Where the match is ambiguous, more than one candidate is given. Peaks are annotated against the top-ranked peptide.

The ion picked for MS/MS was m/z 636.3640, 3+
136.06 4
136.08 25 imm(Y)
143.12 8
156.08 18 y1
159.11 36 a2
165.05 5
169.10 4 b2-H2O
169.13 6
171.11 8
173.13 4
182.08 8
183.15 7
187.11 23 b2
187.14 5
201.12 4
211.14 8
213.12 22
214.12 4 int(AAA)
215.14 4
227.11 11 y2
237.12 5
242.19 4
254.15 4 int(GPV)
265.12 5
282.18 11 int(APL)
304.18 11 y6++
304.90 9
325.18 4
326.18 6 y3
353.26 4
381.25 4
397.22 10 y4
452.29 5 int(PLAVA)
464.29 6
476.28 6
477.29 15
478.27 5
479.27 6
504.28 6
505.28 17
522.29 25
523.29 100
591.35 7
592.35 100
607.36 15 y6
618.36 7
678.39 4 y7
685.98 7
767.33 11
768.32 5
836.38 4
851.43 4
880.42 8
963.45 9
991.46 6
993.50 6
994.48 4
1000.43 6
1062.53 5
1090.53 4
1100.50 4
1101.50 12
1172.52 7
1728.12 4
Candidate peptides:
- SVAGPVLKTYAAAAPLAVAH 90%
PTMs: none
Calculated mass: 1906.0676 Da
Precursor mass error: +1.3 ppm
Explained intensity: 26%
Backbone bonds with an ion: 7 of 19
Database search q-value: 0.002
Residues whose order the peaks leave open: S1-V2, A3-A13, P15-L16

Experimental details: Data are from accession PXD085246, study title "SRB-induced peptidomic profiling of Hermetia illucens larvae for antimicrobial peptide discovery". The analysed material came from Hermetia illucens. Recorded for this sample: material: whole larvae; time: fifth-instar larvae, 24 h after challenge; treatment: untreated control; extract: 8 M urea lysate, ultrafiltration filtrate (peptides). Prep note: protease digestion skipped. Instrument = Q Exactive HF-X; fragmentation = HCD.